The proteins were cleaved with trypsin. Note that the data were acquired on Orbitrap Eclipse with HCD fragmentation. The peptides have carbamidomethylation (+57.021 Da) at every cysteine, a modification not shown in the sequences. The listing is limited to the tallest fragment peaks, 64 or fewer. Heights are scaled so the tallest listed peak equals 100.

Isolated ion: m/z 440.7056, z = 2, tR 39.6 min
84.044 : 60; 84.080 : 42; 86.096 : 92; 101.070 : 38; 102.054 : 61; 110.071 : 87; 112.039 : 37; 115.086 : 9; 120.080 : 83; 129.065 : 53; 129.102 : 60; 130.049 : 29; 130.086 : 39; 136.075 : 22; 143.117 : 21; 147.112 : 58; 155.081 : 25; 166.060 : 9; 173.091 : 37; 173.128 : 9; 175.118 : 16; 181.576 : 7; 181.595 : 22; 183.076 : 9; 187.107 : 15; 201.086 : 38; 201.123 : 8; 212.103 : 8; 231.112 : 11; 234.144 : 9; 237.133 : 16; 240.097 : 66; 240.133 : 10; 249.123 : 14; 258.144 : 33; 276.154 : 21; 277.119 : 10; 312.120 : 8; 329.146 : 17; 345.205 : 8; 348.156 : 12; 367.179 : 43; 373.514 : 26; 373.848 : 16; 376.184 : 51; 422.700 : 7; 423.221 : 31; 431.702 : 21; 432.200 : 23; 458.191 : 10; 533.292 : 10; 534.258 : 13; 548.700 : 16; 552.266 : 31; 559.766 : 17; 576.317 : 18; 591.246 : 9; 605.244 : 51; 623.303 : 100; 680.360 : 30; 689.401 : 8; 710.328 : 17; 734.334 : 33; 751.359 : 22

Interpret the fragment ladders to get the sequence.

The uncharged mass of the precursor at m/z 440.7056 (2+) is 879.397 Da.

y ions, from the C-terminus, starting at water plus a proton (19.018):
y1 147.112: +128.094 = K
y2 276.154: +129.042 = E
y3 423.221: +147.067 = F
y4 552.266: +129.045 = E
y5 623.303: +71.037 = A
y6 751.359: +128.056 = Q
The gap from the last y ion to the whole peptide (MH+) is 129.04, which corresponds to tentatively E

From the N-terminus, the b series, with one proton (1.007) as its origin:
b1 130.049: +129.042 = tentatively E
b3 329.146: +199.097 = possibly A + Q
b4 458.191: +129.045 = E
Step from the final b ion to the whole peptide (MH+ - H2O): 404.20 = a gap, not read here

What the steps support is [gap 129.042]QAEFEK; they leave the rest open.

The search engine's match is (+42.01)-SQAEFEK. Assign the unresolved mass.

129.042 = (+42.01)-S (calculated 129.043)
Calculated mass 879.397 Da; observed 879.397 Da.

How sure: 0.99
Labelled peaks: imm E-H2O 84.044; imm K-NH3 84.080; imm Q 101.070; a(1) 102.054; imm F 120.080; y(1)-H2O 129.102; b(1) 130.049; y(1)-NH3 130.086; y(1) 147.112; internal AE-CO 173.091; internal AE-H2O 183.076; internal AE 201.086; b(2)-H2O 240.097; internal EF-CO 249.123; y(2)-H2O 258.144; y(2) 276.154; internal EF 277.119; b(3)-NH3 312.120; b(3) 329.146; internal AEF 348.156; y(6)-H2O(2+) 367.179; y(6)(2+) 376.184; y(3) 423.221; parent-H2O(2+) 431.702; parent-H2O(2+) 13C 432.200; b(4) 458.191; y(4)-H2O 534.258; y(4) 552.266; y(5) 623.303; y(6)-NH3 734.334; y(6) 751.359